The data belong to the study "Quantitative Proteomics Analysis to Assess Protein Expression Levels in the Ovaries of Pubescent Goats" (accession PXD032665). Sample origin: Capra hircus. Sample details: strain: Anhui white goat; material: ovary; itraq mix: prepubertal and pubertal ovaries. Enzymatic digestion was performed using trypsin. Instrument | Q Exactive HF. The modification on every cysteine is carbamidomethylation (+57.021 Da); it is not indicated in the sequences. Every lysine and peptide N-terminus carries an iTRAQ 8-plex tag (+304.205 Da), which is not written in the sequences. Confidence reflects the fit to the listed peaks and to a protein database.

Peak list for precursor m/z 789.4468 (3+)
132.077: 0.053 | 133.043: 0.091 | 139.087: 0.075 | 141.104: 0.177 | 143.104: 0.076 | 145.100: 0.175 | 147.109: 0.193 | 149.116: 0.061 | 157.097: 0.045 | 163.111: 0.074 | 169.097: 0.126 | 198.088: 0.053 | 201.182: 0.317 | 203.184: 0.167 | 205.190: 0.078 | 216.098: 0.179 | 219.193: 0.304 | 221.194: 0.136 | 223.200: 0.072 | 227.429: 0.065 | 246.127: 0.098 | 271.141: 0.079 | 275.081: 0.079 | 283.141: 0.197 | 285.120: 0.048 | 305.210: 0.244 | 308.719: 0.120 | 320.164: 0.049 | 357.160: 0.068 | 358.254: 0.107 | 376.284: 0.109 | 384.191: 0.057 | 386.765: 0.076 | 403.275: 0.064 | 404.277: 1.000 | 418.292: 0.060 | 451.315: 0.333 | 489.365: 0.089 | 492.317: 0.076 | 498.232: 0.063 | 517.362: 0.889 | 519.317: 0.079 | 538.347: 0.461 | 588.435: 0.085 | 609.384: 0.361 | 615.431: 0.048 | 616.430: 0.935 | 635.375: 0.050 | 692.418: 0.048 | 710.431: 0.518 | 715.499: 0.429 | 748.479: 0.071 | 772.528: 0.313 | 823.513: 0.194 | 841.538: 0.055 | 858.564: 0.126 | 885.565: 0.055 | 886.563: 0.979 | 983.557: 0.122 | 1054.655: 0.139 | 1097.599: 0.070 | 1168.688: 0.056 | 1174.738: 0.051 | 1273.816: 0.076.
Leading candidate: VIVVGNPANTNCLTASK
Probability: 0.99
Other possibilities: n/a
Modifications: only the fixed ones | Calculated mass: 2365.3249 Da
Peaks accounted for:
- 133.043: Imm-C(cam)
- 157.097: int. VG
- 169.097: int. PA
- 198.088: int. NT-18
- 216.098: int. NT
- 271.141: int. VGN
- 275.081: int. NC
- 283.141: int. NPA
- 305.210: tag ion
- 376.284: a1
- 404.277: b1
- 451.315: y1
- 489.365: a2
- 517.362: b2
- 538.347: y2
- 588.435: a3
- 609.384: y3
- 616.430: b3
- 692.418: y4-18
- 710.431: y4
- 715.499: b4
- 823.513: y5
- 858.564: a6
- 886.563: b6
- 1054.655: b8
- 1168.688: b9